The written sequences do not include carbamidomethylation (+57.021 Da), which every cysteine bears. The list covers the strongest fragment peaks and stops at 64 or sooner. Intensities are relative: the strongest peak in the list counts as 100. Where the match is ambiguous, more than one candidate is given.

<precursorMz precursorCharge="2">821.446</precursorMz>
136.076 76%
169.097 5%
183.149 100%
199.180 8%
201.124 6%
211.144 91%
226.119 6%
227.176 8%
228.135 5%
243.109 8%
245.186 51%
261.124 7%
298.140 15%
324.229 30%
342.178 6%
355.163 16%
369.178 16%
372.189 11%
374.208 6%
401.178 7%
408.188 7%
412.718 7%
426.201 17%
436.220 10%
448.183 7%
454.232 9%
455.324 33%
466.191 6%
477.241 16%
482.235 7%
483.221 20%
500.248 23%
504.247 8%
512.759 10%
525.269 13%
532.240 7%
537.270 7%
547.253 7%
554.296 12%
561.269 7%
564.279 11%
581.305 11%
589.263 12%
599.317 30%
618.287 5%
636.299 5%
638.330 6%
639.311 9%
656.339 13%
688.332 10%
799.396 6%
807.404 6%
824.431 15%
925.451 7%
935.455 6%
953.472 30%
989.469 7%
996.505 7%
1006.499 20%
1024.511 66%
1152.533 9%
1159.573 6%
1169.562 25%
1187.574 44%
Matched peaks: PI-CO internal = 183.149 | PI internal = 211.144 | imm(Y) = 136.076 | b(11) = 1024.511 | y(2) = 245.186 | b(12) = 1187.574 | y(4) = 455.324 | b(10) = 953.472 | PIL internal = 324.229 | b(6) = 599.317 | b(12)-H2O = 1169.562 | b(5) = 500.248 | b(5)-NH3 = 483.221 | b(11)-H2O = 1006.499 | PAEA internal = 369.178 | b(4)-NH3 = 355.163 | b(9) = 824.431 | PAE internal = 298.140 | b(7) = 656.339 | b(6)-H2O = 581.305 | b(4) = 372.189 | b(7)-NH3 = 639.311 | NQ internal = 243.109 | y(2)-H2O = 227.176 | GTNQ internal = 401.178 | YP internal = 261.124 | PAEAY internal = 532.240 | b(5)-H2O = 482.235 | b(9)-NH3 = 807.404 | a(12) = 1159.573 | NQV internal = 342.178 | YPI internal = 374.208 | GPA internal = 226.119 | b(7)-H2O = 638.330 | b(10)-H2O = 935.455 | PA internal = 169.097 | QV internal = 228.135
Proposed sequence: VGTNQVGPAEAYPILL
Confidence: 99%
Modifications: none
Formula: C75H120N18O23
Calculated monoisotopic mass: 1640.8774 Da
Intensity explained: 78%
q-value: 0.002
Protein match: Mitochondrial import receptor subunit TOM40 homolog (tomm-40, Q18090)
Residues: 73-88
Organism: Caenorhabditis elegans
Measured neutral mass: 1640.877 Da
Residues the ladder does not order: V1-N4, P8-A9, P13-I14

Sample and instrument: Taxonomy: Caenorhabditis elegans. Experimental condition: strain: syp-4::ha(ie29); gfp::cosa-1(meIs8); genotype: HA-tagged SYP-4, GFP-tagged COSA-1; material: meiotic nuclei from germline; time: young adult (48 hours after L1); medium: peptone-enriched nematode growth medium with E. coli OP50; treatment: bait: anti-HA antibody (SYP-4::HA); extract: anti-HA immunoprecipitation, in-gel digestion. Protease for the digest: chymotrypsin.